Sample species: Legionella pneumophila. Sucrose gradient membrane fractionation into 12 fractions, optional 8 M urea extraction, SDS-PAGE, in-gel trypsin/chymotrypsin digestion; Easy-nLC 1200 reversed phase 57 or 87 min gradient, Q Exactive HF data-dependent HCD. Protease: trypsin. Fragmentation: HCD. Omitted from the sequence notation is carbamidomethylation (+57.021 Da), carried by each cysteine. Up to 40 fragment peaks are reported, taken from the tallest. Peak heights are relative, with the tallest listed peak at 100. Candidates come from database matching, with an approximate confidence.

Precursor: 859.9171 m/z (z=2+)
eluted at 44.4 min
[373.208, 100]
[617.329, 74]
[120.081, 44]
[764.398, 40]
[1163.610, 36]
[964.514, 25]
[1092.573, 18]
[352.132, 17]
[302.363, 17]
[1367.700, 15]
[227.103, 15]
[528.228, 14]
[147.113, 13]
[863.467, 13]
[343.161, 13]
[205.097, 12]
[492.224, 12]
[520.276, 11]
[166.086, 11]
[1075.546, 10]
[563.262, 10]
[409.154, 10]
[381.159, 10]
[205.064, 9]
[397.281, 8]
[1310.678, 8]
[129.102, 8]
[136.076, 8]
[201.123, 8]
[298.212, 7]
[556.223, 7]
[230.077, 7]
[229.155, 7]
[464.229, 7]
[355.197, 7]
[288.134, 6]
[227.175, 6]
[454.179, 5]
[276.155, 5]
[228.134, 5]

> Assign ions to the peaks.
- 120.081: immonium F
- 129.102: y1-H2O
- 147.113: y1
- 201.123: internal TV
- 205.064: internal GM[Oxidation]
- 205.097: b2
- 227.103: internal PE
- 276.155: y2
- 288.134: b3-CH4SO
- 352.132: b3
- 355.197: y3-H2O
- 373.208: y3
- 381.159: a4
- 409.154: b4
- 492.224: b5-CH4SO
- 520.276: y4
- 528.228: a5
- 556.223: b5
- 563.262: b6-CH4SO
- 617.329: y5
- 764.398: y6
- 863.467: y7
- 964.514: y8
- 1075.546: y9-NH3
- 1092.573: y9
- 1163.610: y10
- 1310.678: y11
- 1367.700: y12

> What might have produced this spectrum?
FGM[Oxidation]GFAQTVFPFPEK [0.99]

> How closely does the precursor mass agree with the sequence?
Since the calculated m/z is 859.9160, the error works out to +1.3 ppm.

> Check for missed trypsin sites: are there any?
Missed cleavages: none.

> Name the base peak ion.
For m/z 373.208, the assignment is y3: the last 3 residues (PEK), charge 1+.

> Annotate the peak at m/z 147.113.
m/z 147.113 is labelled y1, which refers to the last residue (K), charge 1+.